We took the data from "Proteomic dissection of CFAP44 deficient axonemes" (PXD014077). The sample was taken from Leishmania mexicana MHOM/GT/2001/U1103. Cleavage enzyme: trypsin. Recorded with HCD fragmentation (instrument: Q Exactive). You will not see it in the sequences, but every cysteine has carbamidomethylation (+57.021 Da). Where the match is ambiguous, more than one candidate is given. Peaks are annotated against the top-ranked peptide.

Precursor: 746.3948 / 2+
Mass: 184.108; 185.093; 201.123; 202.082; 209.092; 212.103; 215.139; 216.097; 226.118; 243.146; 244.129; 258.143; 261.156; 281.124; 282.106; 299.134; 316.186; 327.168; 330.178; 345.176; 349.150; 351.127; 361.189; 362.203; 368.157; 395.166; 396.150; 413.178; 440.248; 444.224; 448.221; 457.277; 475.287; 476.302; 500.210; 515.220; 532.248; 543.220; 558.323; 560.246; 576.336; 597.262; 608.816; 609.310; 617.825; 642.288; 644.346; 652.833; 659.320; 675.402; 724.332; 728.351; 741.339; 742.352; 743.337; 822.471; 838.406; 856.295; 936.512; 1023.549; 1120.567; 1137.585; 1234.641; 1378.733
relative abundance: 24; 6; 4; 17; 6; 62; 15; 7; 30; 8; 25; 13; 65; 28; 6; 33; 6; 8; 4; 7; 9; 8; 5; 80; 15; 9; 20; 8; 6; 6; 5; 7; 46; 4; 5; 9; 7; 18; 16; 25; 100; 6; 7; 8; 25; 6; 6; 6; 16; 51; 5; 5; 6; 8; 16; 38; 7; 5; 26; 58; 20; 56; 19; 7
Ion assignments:
| m/z | ion |
|---|---|
| 576.336 | y5 |
| 362.203 | y3 |
| 261.156 | y2 |
| 212.103 | int. PN |
| 1023.549 | y9 |
| 1137.585 | y10 |
| 675.402 | y6 |
| 475.287 | y4 |
| 822.471 | y7 |
| 299.134 | int. SPN |
| 281.124 | int. SPN-18 |
| 936.512 | y8 |
| 617.825 | y11^2 |
| 560.246 | int. PNSNF |
| 244.129 | y2-17 |
| 184.108 | int. PN-28 |
| 1120.567 | y10-17 |
| 1234.641 | y11 |
| 202.082 | int. NS |
| 558.323 | y5-18 |
| 215.139 | int. TL |
| 258.143 | b3 |
| 349.150 | int. SNF |
| 413.178 | int. PNSN |
| 609.310 | y11-17^2 |
| 243.146 | y2-18 |
| 345.176 | y3-17 |
| 216.097 | int. TN |
| 608.816 | y11-18^2 |
| 457.277 | y4-18 |
| 652.833 | y12-17^2 |
| 316.186 | int. TLT |
| 185.093 | int. SP |
| 448.221 | int. SNFV |
| 361.189 | int. NFV |
| 201.123 | int. VT |
Assignment: IGSPNSNFVTLTNK (confidence 99%)
Modifications: none; Calculated monoisotopic mass: 1490.7729 Da; Share of listed intensity explained: 79%; Bond coverage: 10 of 13; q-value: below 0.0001; From protein: Uncharacterized protein (LMXM_31_3010, E9B384); Taxon: Leishmania mexicana